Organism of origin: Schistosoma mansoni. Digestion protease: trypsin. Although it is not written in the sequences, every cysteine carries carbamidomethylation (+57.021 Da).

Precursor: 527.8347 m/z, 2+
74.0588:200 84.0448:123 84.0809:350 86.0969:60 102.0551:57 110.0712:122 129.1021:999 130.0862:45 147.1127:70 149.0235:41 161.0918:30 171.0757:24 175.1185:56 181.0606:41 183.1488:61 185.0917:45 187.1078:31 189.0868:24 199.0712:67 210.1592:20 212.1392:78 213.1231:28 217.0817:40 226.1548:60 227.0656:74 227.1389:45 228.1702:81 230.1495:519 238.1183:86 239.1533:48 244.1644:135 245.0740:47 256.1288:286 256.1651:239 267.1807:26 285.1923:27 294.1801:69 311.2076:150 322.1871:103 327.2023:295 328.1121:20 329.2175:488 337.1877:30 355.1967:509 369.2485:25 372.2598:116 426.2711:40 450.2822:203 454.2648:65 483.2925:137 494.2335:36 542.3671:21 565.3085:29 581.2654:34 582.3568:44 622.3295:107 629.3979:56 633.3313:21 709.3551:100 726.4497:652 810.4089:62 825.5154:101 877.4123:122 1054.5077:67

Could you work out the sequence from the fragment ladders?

Precursor m/z = 527.8347, charge = 2+, neutral mass = 1053.655 Da.

y ladder from the C-terminus, baseline water + proton = 19.018:
y1 147.1127: +128.0949 = K
y2 244.1644: +97.0517 = P
y3 372.2598: +128.0954 = K
y5 542.3671: +170.1073 = maybe A + V, or G + L/I; order not shown
y6 629.3979: +87.0308 = S
y7 726.4497: +97.0518 = P
y8 825.5154: +99.0657 = V
Step from the last y ion to MH+: 229.15 = maybe K + T; order not shown

Reading from the N-terminal end, the b series starts at a proton (1.007):
b2 230.1495: +229.1422 = maybe K + T; order not shown
b3 329.2175: +99.0680 = V
b4 426.2711: +97.0536 = P

These singly charged ions give only part of the sequence: {229.1422}VPS{170.1073}KPK.

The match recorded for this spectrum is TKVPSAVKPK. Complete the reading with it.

The gap of 229.1422 is TK, calculated 229.143.
The gap of 170.1073 is AV, calculated 170.106.
The whole peptide comes to 1053.655 Da, against 1053.655 measured.

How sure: 0.99
Explained peaks: {"129.1021": "y1-18", "726.4497": "y7", "230.1495": "b2", "355.1967": "int VPSA", "329.2175": "b3", "84.0809": "K-17 immonium", "256.1288": "int PSA", "74.0588": "a1", "311.2076": "b3-18", "483.2925": "int PSAVK", "244.1644": "y2", "372.2598": "y3", "825.5154": "y8", "238.1183": "int PSA-18", "212.1392": "b2-18", "147.1127": "y1", "226.1548": "y2-18", "629.3979": "y6", "130.0862": "y1-17", "227.1389": "y2-17", "426.2711": "b4", "213.1231": "b2-17", "542.3671": "y5"}